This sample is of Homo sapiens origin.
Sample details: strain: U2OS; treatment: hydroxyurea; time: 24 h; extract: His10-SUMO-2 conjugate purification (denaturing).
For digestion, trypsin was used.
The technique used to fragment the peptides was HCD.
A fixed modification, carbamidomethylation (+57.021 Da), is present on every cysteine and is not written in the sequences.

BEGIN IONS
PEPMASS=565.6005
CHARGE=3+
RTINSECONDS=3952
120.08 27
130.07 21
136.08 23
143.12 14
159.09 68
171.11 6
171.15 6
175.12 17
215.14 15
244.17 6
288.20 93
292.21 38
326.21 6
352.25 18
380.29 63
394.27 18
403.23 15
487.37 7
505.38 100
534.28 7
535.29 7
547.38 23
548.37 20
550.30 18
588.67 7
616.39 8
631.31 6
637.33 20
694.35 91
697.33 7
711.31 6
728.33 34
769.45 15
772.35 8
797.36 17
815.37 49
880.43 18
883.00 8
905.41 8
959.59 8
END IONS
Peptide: [Carbamyl]-GLERNDSWGSFDLR (0.99)
Formula: C72H107N23O25
Monoisotopic mass: 1693.7808 Da
Matched intensity: 50%
Bonds covered: 8 of 13
Protein: FMR1-interacting protein NUFIP2 (NUFIP2, Q7Z417)
Location: 646-659
Species: Homo sapiens
Annotated peaks:
ion	m/z
y2	288.20
y6	694.35
imm. W	159.09
b7	815.37
b6	728.33
imm. F	120.08
y5	637.33
y7	880.43
y4	550.30
b7-H2O	797.36
y1	175.12
y3	403.23
b6-NH3	711.31